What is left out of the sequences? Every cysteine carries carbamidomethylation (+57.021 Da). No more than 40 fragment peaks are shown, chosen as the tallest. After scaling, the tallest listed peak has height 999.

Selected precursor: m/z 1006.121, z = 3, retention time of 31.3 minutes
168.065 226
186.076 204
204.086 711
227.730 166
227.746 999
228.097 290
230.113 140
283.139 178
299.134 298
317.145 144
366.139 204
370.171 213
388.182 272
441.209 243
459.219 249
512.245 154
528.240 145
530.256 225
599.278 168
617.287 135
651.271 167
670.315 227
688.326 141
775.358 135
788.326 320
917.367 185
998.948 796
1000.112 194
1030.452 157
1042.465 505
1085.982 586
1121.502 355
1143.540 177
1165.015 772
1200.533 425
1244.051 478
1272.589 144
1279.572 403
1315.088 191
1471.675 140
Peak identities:
b3-18	228.097
internal SAA	230.113
internal PAGG	283.139
b4-18	299.134
b4	317.145
b5-18	370.171
b5	388.182
b6-18	441.209
b6	459.219
b7-18	512.245
b7	530.256
b8-18	599.278
b8	617.287
y5	651.271
b9-18	670.315
b9	688.326
b10	775.358
y6	788.326
y7	917.367
y19^2	998.948
p-18^3	1000.112
y8	1030.452
y20^2	1042.465
y21^2	1085.982
y22^2	1121.502
y9	1143.540
y23^2	1165.015
y24^2	1200.533
y25^2	1244.051
y10	1272.589
y26^2	1279.572
y27^2	1315.088
y12	1471.675
First choice: ASSAAAASASASSPAGGGGEAQELLEHCGVCR
ID confidence: near certain, 99%
Matched intensity: 78% | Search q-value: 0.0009 | Precursor neutral mass: 3015.341 Da | Termini: one end was not made by the enzyme

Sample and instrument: The digesting enzyme was trypsin. Fragmentation technique: HCD.